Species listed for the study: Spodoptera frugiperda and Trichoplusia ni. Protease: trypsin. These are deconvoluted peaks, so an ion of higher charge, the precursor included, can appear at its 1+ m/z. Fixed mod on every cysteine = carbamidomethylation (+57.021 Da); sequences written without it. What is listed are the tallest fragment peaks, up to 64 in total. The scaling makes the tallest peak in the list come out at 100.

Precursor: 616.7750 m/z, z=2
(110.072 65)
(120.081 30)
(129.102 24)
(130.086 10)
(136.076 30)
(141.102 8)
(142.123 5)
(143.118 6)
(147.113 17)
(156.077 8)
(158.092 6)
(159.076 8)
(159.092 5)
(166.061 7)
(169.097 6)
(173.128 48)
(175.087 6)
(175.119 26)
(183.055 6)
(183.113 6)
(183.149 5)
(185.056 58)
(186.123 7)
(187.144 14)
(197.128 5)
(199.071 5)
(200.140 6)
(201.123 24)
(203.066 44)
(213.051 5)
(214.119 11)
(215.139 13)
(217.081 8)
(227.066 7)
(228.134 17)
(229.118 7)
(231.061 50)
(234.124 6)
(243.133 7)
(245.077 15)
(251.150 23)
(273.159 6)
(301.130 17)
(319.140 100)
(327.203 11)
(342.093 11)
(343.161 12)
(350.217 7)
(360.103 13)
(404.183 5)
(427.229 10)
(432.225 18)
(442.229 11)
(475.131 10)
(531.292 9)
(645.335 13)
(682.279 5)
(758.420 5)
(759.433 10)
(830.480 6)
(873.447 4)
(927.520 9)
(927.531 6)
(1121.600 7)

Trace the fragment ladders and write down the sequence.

For the precursor at m/z 616.7750 in charge state 2+, the neutral mass is 1231.535 Da.

y ions, from the C-terminus, starting at water plus a proton (19.018):
y2 319.140: +300.122 = a gap that fits H + Y, or N + W (order open)
y3 432.225: +113.085 = L/I
y4 531.292: +99.067 = V
y5 645.335: +114.043 = N
y6 758.420: +113.085 = L/I
y7 873.447: +115.027 = D
Interval from the last y ion to the full peptide (MH+): 359.10 = a stretch that the mass alone does not identify

Starting from a proton (1.007), the b series reads from the N-terminus:
b2 231.061: +230.054 = a gap consistent with D + D
b3 360.103: +129.042 = E
b4 475.131: +115.028 = D

Together the steps give [230.054 Da]EDLNVL[300.122 Da], with each open stretch written as its mass. Any L could be I.

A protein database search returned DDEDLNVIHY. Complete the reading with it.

230.054 Da is DD, whose residues add up to 230.054.
300.122 Da is HY, whose residues add up to 300.122.
Calculated mass 1231.536 Da; observed 1231.535 Da.

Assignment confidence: very high, 99%
Labelled peaks: imm(H) 110.072; imm(Y) 136.076; a2 203.066; b2-H2O 213.051; b2 231.061; y2-H2O 301.130; y2 319.140; internal-LNV 327.203; b3-H2O 342.093; internal-DLN 343.161; internal-VIH 350.217; b3 360.103; y3 432.225; internal-DLNV 442.229; b4 475.131; y4 531.292; y5 645.335; y6 758.420; y7 873.447